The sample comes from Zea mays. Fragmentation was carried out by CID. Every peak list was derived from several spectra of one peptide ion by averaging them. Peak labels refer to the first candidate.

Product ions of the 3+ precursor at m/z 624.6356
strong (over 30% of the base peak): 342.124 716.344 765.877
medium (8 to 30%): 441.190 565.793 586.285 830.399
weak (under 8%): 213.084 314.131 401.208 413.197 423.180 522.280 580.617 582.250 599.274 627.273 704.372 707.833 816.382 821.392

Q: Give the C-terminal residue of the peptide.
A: R, that is, arginine.

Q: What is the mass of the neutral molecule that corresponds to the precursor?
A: Multiplying (m/z − 1.00728) by 3 gives a neutral mass of 1870.885 Da.

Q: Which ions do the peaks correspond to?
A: {"y3 +PER": 401.21, "y5 +FR": 704.37, "y8(2+) +PLE": 522.28, "y9(2+) +S": 565.79, "y11(2+) +WD": 716.34, "y12(2+) +V": 765.88, "y13(2+) +E": 830.40, "y14(3+) +P": 586.29, "b2 +DP": 213.08, "b3 +E": 342.12, "b4 +V": 441.19, "b5 +W": 627.27, "y6-NH3": 816.38, "y11-NH3(2+)": 707.83, "y13-H2O(2+)": 821.39, "b4-H2O": 423.18, "a3": 314.13, "a4": 413.20, "a5": 599.27}

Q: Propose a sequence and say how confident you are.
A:
#1 DPEVWDSPLEFRPER, 0.99